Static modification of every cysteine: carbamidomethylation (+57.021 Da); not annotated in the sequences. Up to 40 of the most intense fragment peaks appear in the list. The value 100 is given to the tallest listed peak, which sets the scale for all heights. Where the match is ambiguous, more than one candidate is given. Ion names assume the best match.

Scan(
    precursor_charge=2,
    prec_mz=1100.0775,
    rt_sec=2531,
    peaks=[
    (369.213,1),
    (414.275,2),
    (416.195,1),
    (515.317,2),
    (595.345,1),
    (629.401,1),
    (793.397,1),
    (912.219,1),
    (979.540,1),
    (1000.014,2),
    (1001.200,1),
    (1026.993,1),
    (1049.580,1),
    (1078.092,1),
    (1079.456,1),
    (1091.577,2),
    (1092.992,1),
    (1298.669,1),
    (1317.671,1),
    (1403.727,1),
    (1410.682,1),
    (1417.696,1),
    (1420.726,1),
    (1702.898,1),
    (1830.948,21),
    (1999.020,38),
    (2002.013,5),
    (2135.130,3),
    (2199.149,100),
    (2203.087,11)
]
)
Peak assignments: b(4) at 369.213, y(4) at 414.275, y(5) at 515.317, y(18)^2 at 1000.014, precursor-17^2 at 1091.577, y(13)-17 at 1417.696, y(16) at 1830.948, y(18) at 1999.020, precursor at 2199.149
Call: SLPAPWLSM[Oxidation]APVSW[Dioxidation]ITPGLK
Posterior probability: 20%
Other candidates: SLPAPW[Dioxidation]LSM[Oxidation]APVSWITPGLK (10%); anything else (70%)
The peaks do not settle the modification site.
Precursor neutral mass: 2198.140 Da

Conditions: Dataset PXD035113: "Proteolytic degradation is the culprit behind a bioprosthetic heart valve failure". Organism of origin: Homo sapiens. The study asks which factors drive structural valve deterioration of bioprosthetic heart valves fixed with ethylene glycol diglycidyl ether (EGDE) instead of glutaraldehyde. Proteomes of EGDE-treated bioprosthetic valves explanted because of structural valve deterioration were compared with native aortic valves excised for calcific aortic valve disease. The proteins were cleaved with trypsin. Analysis was carried out on maXis.